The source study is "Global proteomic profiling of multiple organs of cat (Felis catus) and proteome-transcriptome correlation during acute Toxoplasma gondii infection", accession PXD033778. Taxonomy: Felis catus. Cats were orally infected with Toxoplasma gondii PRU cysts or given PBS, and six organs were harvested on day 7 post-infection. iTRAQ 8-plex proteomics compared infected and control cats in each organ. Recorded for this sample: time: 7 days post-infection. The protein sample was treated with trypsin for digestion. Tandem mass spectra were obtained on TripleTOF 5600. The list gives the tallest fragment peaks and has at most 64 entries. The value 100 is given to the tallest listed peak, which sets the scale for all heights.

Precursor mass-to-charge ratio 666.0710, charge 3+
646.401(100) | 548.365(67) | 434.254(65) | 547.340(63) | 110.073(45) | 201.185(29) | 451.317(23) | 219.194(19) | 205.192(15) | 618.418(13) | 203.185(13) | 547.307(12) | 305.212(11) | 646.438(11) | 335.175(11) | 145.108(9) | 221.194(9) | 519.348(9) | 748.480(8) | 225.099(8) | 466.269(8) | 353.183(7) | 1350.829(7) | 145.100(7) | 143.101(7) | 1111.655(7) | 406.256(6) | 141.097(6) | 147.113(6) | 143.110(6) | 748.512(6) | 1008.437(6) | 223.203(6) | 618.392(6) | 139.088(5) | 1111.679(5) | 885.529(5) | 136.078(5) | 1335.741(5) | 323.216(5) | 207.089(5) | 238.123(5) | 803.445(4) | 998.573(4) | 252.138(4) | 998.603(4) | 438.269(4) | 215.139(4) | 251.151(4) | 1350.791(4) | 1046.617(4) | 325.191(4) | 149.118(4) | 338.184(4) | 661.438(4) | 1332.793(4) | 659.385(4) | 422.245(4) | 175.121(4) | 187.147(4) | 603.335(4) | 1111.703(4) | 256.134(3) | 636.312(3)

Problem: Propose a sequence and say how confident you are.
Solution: {"[iTRAQ8plex]-ELVPPGTLHSLPK[iTRAQ8plex]": "99%"}

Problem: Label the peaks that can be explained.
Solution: 305.212 (tag ion), 406.256 (a1+), 434.254 (b1+), 451.317 (y1+), 548.365 (y2+), 646.401 (b3+), 748.480 (y4+), 885.529 (y5+), 998.573 (b7+), 998.603 (precursor++), 1111.655 (b8+), 1332.793 (y10-H2O+), 1335.741 (b10+), 1350.791 (y10+)

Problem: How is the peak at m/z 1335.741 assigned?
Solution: Identity of m/z 1335.741: b10+ - the first 10 residues (ELVPPGTLHS), charge 1+.

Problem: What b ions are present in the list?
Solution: b1, b3, b7, b8 and b10.